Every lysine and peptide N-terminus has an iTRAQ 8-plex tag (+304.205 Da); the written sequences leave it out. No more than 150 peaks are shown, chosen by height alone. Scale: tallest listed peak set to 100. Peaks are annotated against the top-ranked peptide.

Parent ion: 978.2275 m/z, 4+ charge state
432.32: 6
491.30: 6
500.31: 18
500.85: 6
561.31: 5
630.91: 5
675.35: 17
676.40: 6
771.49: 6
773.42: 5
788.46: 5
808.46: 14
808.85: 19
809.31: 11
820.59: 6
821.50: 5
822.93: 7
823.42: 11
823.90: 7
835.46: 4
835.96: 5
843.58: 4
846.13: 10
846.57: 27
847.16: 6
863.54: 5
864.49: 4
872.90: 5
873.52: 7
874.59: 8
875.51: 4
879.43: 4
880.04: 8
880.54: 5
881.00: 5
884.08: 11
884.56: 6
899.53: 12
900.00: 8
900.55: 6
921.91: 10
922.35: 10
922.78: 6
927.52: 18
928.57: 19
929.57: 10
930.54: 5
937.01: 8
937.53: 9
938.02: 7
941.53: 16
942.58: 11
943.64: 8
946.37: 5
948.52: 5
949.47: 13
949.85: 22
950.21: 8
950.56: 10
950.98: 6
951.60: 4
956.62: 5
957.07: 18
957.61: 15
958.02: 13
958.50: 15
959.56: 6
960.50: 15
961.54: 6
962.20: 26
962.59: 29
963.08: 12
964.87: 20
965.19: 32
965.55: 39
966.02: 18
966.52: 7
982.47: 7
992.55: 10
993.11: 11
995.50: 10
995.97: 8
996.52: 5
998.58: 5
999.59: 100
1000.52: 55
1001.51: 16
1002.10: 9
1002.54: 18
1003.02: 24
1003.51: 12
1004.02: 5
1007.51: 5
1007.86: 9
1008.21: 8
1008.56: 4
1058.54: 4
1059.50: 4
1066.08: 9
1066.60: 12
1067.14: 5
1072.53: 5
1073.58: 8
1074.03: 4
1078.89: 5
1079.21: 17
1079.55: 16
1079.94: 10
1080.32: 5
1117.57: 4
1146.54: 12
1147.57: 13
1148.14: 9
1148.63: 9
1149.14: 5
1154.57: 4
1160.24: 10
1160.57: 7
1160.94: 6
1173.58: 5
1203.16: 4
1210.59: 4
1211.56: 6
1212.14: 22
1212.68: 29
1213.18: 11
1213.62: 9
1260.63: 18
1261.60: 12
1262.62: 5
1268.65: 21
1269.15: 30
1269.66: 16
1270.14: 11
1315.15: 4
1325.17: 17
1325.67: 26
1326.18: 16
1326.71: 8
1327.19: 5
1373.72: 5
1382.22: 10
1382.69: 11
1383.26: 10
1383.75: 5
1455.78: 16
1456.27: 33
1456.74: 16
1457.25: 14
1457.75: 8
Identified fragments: 432.32 y3 +EQR, 561.31 y4 +E, 675.35 y5 +N, 788.46 y6 +L, 999.59 y8 +PN, 1146.54 y9 +M(ox), 1260.63 y10 +N, 808.46 y13++ +EIL, 491.30 b2 +AD, 899.53 b10++, 957.07 b11++ +N(deam), 992.55 b12++ +A, 1066.08 b13++ +F, 1147.57 b14++ +Y, 1212.14 b15++ +E, 1268.65 b16++ +I, 1325.17 b17++ +L, 1382.22 b18++ +N, 1455.78 b19++ +M(ox), 676.40 y5 isotope, 1000.52 y8 isotope, 1261.60 y10 isotope
Possible identities:
#1 ADNNFNKEQQN(deam)AFYEILNM(ox)PNLNEEQR at M+1 (0.20)
#2 ADNNFN(deam)KEQQNAFYEILNM(ox)PNLNEEQR at M+1 (0.20)
#3 ADNNFNKEQQN(deam)AFYEILN(deam)M(ox)PNLNEEQR (0.05)
Observed mass: 3908.881 Da (M+1 peak)

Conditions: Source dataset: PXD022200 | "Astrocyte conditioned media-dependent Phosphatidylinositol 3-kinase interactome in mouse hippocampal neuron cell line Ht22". Organism of origin: Mus musculus. Recorded for this sample: strain: Ht22; material: cells; extract: PI3K p85 immunoprecipitate; mixed channels: astrocyte conditioned media x3, cell-free media x3, blocking-peptide negative control. The digesting enzyme was trypsin. The peptide ions were fragmented by CID; the mass spectrometer was Orbitrap Fusion. Fragment m/z values are accurate only to about 0.5.